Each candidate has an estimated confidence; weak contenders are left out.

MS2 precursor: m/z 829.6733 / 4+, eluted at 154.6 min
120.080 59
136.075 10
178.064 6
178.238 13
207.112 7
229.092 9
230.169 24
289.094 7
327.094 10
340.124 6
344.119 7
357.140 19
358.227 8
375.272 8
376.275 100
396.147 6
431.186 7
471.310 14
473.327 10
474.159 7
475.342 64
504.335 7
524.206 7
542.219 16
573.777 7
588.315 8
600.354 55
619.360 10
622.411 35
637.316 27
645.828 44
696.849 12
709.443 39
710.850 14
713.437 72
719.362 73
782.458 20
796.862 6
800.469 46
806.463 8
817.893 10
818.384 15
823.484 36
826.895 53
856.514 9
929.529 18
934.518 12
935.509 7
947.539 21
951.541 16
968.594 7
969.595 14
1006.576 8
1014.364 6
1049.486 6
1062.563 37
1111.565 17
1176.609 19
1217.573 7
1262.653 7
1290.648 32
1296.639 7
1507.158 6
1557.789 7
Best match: [TMT6plex]-QLEISFDNNFLIPSGDGQC[Carbamidomethyl]QNSFVK[TMT6plex]
Probability: 99%
Alternative assignments: none
PTMs: a TMT 6/10/11-plex tag on the N-terminus, carbamidomethylation on C19 and a TMT 6/10/11-plex tag on K25; Calculated monoisotopic mass: 3314.6647 Da; Error: -0.2 ppm; Cleavages seen: 17 of 24; Protein match: Cubilin (CUBN, A0ABI7YTC7); Residues: 2839-2863; Measured neutral mass: 3314.664 Da
Fragment assignments:
120.080 59 imm F
136.075 10 ?
178.064 6 ?
178.238 13 ?
207.112 7 ?
229.092 9 internal NN
230.169 24 tag ion
289.094 7 internal QC[Carbamidomethyl]
327.094 10 ?
340.124 6 ?
344.119 7 internal DNN
357.140 19 internal PSGD
358.227 8 b1
375.272 8 ?
376.275 100 y1
396.147 6 ?
431.186 7 ?
471.310 14 b2
473.327 10 ?
474.159 7 ?
475.342 64 y2
504.335 7 ?
524.206 7 ?
542.219 16 internal PSGDGQ
573.777 7 ?
588.315 8 ?
600.354 55 b3
619.360 10 ?
622.411 35 y3
637.316 27 ?
645.828 44 ?
696.849 12 ?
709.443 39 y4
710.850 14 ?
713.437 72 b4
719.362 73 ?
782.458 20 b5-18
796.862 6 ?
800.469 46 b5
806.463 8 y5-17
817.893 10 y13-18^2
818.384 15 y13-17^2
823.484 36 y5
826.895 53 y13^2
856.514 9 ?
929.529 18 b6-18
934.518 12 y6-17
935.509 7 ?
947.539 21 b6
951.541 16 y6
968.594 7 ?
969.595 14 ?
1006.576 8 ?
1014.364 6 ?
1049.486 6 ?
1062.563 37 b7
1111.565 17 y7
1176.609 19 b8
1217.573 7 ?
1262.653 7 a9
1290.648 32 b9
1296.639 7 ?
1507.158 6 ?
1557.789 7 ?

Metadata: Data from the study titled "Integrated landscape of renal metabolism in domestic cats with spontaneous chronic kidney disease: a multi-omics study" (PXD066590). The sample was obtained from Felis catus. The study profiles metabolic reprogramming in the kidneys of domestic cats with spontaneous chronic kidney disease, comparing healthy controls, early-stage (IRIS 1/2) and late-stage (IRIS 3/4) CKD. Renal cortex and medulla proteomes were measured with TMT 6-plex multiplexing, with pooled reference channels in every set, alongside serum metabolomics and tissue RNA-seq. Experimental condition: material: kidney cortex. Digestion of the proteins employed trypsin. MS/MS acquired on Orbitrap Fusion Lumos.